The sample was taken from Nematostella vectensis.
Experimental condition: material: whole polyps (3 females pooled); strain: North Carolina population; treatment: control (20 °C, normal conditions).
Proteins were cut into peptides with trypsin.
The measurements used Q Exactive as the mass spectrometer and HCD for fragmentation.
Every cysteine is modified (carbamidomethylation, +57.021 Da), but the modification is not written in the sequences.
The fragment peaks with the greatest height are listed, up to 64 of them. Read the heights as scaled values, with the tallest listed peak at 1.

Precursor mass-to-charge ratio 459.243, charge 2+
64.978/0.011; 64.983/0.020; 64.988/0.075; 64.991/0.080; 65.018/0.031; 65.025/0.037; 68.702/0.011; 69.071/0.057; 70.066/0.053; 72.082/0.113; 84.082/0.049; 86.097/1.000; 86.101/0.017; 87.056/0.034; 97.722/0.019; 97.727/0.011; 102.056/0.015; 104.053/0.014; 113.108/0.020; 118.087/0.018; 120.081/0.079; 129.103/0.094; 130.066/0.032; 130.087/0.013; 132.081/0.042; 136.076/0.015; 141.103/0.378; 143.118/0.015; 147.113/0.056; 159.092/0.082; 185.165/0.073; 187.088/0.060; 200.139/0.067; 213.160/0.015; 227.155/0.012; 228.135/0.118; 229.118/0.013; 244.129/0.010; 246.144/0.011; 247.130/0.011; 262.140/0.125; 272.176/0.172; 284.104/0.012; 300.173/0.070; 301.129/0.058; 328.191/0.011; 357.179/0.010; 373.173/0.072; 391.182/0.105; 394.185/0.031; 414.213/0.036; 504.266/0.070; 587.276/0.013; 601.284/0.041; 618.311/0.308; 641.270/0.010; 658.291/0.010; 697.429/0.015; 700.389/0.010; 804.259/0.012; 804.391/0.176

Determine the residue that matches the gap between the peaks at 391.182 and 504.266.
The spacing comes out at 113.084. That corresponds to leucine or isoleucine (L/I), residue mass 113.084.

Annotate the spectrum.
y1+ +K (147.113); y2+ +D (262.140); y3+ +E (391.182); y4+ +I (504.266); y5+ +N (618.311); y6+ +W (804.391); b2+ +IW (300.173); b3+ +N (414.213); y1-H2O+ (129.103); y1-NH3+ (130.087); y2-H2O+ (244.129); y3-H2O+ (373.173); y5-NH3+ (601.284); y6-NH3++ (394.185); a2+ (272.176); internal NI-CO (200.139); internal NI (228.135); internal WN (301.129); internal NIE (357.179); Imm-K-NH3 (84.082); Imm-L/I (86.097); Imm-N (87.056); Imm-E (102.056); Imm-W (159.092)

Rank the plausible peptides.
IWNIEDK
Confidence: 0.99

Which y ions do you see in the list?
y1, y2, y3, y4, y5 and y6.

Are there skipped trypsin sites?
None.

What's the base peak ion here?
It is Imm-L/I at m/z 86.097: the immonium ion of leucine or isoleucine.

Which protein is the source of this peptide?
Actin-interacting protein 1 (NEMVEDRAFT_v1g164461, A7RZB4), residues 264 to 270.